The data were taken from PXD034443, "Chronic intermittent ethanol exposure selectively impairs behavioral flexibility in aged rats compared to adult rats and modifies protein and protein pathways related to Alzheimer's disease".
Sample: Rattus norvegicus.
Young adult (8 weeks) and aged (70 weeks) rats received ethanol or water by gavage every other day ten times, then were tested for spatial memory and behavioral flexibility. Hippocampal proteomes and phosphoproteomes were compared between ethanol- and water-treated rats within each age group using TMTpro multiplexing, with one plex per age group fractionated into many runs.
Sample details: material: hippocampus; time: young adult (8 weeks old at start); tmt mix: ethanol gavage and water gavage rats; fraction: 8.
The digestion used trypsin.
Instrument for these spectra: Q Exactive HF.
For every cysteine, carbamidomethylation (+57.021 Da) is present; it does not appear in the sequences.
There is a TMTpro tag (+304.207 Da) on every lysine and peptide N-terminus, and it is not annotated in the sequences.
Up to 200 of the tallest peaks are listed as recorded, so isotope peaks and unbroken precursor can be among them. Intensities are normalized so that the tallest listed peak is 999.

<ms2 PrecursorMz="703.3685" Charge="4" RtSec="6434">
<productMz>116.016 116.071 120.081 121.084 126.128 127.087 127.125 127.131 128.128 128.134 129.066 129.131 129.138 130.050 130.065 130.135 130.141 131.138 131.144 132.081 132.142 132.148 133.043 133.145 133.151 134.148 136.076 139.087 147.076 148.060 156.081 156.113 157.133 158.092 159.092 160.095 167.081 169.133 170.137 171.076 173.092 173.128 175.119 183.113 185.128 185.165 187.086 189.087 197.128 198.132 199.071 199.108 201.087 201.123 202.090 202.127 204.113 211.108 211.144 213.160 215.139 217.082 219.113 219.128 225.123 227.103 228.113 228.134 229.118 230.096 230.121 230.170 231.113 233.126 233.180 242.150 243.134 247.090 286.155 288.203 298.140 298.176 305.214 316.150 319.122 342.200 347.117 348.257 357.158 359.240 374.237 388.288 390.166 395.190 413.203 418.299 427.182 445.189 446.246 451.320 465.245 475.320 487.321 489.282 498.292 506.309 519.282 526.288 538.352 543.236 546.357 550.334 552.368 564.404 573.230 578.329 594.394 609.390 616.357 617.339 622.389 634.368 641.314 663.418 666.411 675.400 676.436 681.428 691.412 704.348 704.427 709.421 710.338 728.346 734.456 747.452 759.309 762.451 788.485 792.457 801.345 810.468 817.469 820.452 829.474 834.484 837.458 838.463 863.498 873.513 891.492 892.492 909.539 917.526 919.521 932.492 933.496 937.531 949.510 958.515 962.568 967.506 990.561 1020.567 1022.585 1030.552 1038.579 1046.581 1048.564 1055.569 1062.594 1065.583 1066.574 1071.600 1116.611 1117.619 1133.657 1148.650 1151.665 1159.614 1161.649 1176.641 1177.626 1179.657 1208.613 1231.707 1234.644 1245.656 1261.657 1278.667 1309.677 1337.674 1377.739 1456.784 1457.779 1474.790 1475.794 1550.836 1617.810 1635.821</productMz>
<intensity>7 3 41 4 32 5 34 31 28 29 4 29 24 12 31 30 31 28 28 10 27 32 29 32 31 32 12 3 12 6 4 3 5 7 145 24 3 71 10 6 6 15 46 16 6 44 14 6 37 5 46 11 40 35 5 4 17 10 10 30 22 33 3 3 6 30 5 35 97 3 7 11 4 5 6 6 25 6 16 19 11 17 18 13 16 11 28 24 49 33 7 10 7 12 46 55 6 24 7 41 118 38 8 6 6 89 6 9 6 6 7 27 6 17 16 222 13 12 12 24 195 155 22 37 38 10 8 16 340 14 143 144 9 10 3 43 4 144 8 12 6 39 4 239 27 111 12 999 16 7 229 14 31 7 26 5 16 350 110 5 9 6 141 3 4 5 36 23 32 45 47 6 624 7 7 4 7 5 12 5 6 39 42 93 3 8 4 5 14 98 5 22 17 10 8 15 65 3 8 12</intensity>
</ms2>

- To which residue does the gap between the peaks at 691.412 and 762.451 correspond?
  Peak-to-peak difference 71.039; matches alanine (A), residue mass 71.037.

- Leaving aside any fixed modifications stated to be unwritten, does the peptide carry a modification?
  No, nothing to report.

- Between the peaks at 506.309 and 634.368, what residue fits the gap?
  They sit 128.059 apart, and that matches glutamine (Q) (residue mass 128.059).

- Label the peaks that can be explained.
  175.119,y1 +R
288.203,y2 +L
359.240,y3 +A
506.309,y4 +F
634.368,y5 +Q
747.452,y6 +I
834.484,y7 +S
949.510,y8 +D
1062.594,y9 +L
1177.626,y10 +D
1278.667,y11 +T
1377.739,y12 +V
1474.790,y13 +P
465.245,b1 +C
578.329,b2 +L
691.412,b3 +I
762.451,b4 +A
891.492,b5 +E
990.561,b6 +V
1176.641,b7 +W
158.092,y1-17
489.282,y4-17
617.339,y5-17
932.492,y8-17
1159.614,y10-18
1456.784,y13-18
550.334,a2
663.418,a3
734.456,a4
863.498,a5
962.568,a6
1148.650,a7
298.140,internal VTD-18
298.176,internal PVT
316.150,internal VTD
357.158,internal CPV
413.203,internal PVTD
526.288,internal PVTDL
543.236,internal VWCP
641.314,internal PVTDLD
120.081,imm(F)
133.043,imm(C(cam))
159.092,imm(W)
305.214,cleaved tag
126.128,reporter
127.125,reporter
127.131,reporter
128.128,reporter
128.134,reporter
129.131,reporter
129.138,reporter
130.135,reporter
130.141,reporter
131.138,reporter
131.144,reporter
132.142,reporter
132.148,reporter
133.145,reporter
133.151,reporter
134.148,reporter
121.084,imm(F) M+1
160.095,imm(W) M+1
892.492,b5 M+1
1457.779,y13-18 M+1

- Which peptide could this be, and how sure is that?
  - CLIAEVWCPVTDLDSIQFALR	almost certain, 99%

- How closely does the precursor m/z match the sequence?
  With a calculated m/z of 703.3690, the error comes to -0.7 ppm.

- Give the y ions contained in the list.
  y1, y2, y3, y4, y5, y6, y7, y8, y9, y10, y11, y12 and y13.

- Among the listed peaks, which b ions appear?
  b1, b2, b3, b4, b5, b6 and b7.